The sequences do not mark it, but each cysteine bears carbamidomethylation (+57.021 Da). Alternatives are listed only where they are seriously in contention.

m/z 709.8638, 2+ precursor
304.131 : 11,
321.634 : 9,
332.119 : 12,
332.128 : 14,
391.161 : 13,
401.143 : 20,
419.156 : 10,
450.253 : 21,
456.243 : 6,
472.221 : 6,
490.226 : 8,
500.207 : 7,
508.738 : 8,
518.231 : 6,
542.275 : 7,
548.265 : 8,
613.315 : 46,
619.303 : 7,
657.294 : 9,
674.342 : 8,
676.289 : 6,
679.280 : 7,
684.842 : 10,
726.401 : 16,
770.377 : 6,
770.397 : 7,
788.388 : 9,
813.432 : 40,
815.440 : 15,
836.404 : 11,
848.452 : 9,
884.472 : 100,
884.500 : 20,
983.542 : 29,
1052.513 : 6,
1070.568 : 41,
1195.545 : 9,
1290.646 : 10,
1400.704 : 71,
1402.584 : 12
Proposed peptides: {"QGYSVASIYTTTK": "secure"}
Molecular formula: C63H99N15O22
Bonds covered: 8 of 12
Precursor neutral mass: 1417.713 Da
Explained peaks:
450.253 → y4+
613.315 → y5+
726.401 → y6+
813.432 → y7+
884.472 → y8+
983.542 → y9+
1070.568 → y10+
1290.646 → y12+
332.128 → b3-NH3+
419.156 → b4-NH3+
518.231 → b5-NH3+
676.289 → b7-NH3+
788.388 → b8-H2O+
1052.513 → b10-H2O+

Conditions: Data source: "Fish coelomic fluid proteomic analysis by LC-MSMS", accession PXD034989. The protein sample was treated with trypsin for digestion. Mass spectrometer used: timsTOF Pro.